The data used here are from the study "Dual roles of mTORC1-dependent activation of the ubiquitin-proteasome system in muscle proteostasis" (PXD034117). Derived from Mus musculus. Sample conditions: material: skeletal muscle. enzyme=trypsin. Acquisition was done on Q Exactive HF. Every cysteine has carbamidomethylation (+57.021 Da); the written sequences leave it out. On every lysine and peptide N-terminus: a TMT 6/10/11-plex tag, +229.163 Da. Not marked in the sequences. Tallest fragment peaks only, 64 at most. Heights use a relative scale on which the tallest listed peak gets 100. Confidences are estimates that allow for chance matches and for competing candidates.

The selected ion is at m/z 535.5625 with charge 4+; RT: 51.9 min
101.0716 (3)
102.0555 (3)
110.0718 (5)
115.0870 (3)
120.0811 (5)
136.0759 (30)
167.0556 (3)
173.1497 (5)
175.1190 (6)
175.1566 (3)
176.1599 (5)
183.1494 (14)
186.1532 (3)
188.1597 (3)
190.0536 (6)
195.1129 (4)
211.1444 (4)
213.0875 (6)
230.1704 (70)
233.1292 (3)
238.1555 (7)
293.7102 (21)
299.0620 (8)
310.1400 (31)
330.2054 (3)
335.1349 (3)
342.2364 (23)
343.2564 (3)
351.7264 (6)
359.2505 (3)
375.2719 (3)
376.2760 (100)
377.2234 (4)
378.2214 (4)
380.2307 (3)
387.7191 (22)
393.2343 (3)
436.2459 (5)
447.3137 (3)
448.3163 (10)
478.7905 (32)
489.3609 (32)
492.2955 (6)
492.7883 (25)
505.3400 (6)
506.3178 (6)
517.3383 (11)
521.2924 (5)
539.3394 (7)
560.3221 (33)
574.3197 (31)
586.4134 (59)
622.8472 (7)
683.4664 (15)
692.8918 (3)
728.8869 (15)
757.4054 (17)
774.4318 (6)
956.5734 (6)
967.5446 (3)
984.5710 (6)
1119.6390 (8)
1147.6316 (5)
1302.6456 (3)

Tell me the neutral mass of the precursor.
Take the m/z, subtract 1.00728, multiply what remains by 4, and you get 2138.221 Da.

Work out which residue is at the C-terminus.
K = lysine.

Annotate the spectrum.
376.2760 -> y1+ +K | 489.3609 -> y2+ +I | 586.4134 -> y3+ +P | 293.7102 -> y3++ | 683.4664 -> y4+ +P | 342.2364 -> y4++ | 330.2054 -> b4++ | 774.4318 -> b5+ +D | 387.7191 -> b5++ | 436.2459 -> b6++ +P | 984.5710 -> b7+ +I | 492.7883 -> b7++ | 1147.6316 -> b8+ +Y | 574.3197 -> b8++ | 622.8472 -> b9++ +P | 728.8869 -> b11++ +PD | 359.2505 -> y1-NH3+ | 757.4054 -> b5-NH3+ | 967.5446 -> b7-NH3+ | 956.5734 -> a7+ | 1119.6390 -> a8+ | 183.1494 -> int PI-CO | 195.1129 -> int PP | 211.1444 -> int PI | 213.0875 -> int DP | 310.1400 -> int PPD | 136.0759 -> Y immonium | 230.1704 -> cleaved tag

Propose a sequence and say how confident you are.
TTARDPIYPPDPPIK 99%

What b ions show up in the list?
b4, b5, b6, b7, b8, b9 and b11.

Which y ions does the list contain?
y1, y2, y3 and y4.